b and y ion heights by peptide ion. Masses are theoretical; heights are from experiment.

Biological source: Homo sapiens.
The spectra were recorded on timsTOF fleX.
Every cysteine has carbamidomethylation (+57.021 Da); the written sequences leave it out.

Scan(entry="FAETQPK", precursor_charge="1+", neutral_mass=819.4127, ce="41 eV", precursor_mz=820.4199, peak_list=[(244.166, 13, "y2"), (348.155, 49, "b3"), (372.224, 37, "y3"), (449.203, 100, "b4"), (473.272, 39, "y4"), (577.262, 87, "b5"), (602.314, 56, "y5"), (673.352, 27, "y6")])

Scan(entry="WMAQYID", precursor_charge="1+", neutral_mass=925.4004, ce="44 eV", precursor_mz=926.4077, peak_list=[(318.127, 32, "b2"), (389.164, 59, "b3"), (410.192, 66, "y3"), (517.223, 31, "b4"), (538.251, 36, "y4"), (609.288, 100, "y5"), (680.286, 76, "b5"), (740.328, 46, "y6"), (793.370, 35, "b6")])

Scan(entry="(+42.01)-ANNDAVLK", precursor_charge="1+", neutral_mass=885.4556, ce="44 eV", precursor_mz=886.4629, peak_list=[(342.141, 46, "b3"), (359.265, 46, "y3"), (430.302, 42, "y4"), (457.168, 71, "b4"), (528.205, 100, "b5"), (545.329, 62, "y5"), (627.273, 75, "b6"), (659.372, 66, "y6"), (740.357, 57, "b7"), (773.415, 50, "y7")])

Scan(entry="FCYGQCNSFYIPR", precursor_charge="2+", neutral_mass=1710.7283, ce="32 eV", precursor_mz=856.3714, peak_list=[(272.172, 100, "y2"), (385.256, 60, "y3"), (528.191, 36, "b4"), (548.319, 50, "y4"), (656.250, 26, "b5"), (782.420, 28, "y6"), (930.323, 36, "b7"), (1241.573, 29, "y10"), (1404.636, 6, "y11"), (1440.571, 47, "b11")])

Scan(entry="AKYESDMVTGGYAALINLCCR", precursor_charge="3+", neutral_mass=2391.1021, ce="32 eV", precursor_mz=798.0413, peak_list=[(335.150, 40, "y2"), (418.199, 44, "y6++"), (474.741, 52, "y7++"), (492.245, 14, "b4"), (495.180, 80, "y3"), (510.260, 86, "y8++"), (545.778, 53, "y9++"), (579.277, 51, "b5"), (608.264, 73, "y4"), (651.787, 99, "b12++"), (655.821, 41, "y11++"), (687.306, 41, "b13++"), (694.304, 14, "b6"), (722.307, 63, "y5"), (722.824, 62, "b14++"), (734.855, 70, "y13++"), (779.366, 40, "b15++"), (825.345, 36, "b7"), (835.391, 100, "y6"), (835.908, 73, "b16++"), (892.930, 67, "b17++"), (924.413, 31, "b8"), (948.475, 41, "y7"), (949.472, 48, "b18++"), (1019.513, 46, "y8"), (1025.461, 32, "b9"), (1082.482, 36, "b10"), (1090.550, 41, "y9"), (1096.992, 83, "y19++"), (1109.502, 28, "b20++"), (1139.504, 36, "b11"), (1302.567, 19, "b12"), (1444.641, 16, "b14")])

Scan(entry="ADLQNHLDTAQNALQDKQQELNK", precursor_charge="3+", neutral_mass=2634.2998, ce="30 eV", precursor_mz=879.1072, peak_list=[(542.257, 80, "b5"), (661.310, 92, "b12++"), (679.316, 74, "b6"), (759.400, 100, "y6"), (887.495, 10, "y7")])

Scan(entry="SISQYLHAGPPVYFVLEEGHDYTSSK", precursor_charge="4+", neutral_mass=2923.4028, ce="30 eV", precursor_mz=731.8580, peak_list=[(288.155, 53, "b3"), (422.225, 47, "y4"), (450.732, 75, "b8++"), (512.223, 80, "y9++"), (576.296, 90, "b11++"), (576.744, 60, "y10++"), (579.277, 54, "b5"), (585.288, 26, "y5"), (625.830, 61, "b12++"), (633.286, 52, "y11++"), (682.820, 44, "y12++"), (700.315, 34, "y6"), (707.362, 15, "b13++"), (756.354, 62, "y13++"), (837.886, 100, "y14++"), (894.395, 58, "y8"), (900.457, 41, "b8"), (935.947, 97, "y16++"), (957.479, 38, "b9"), (984.473, 46, "y17++"), (1012.984, 44, "y18++"), (1048.502, 59, "y19++"), (1054.532, 25, "b10"), (1151.584, 48, "b11"), (1152.480, 38, "y10")])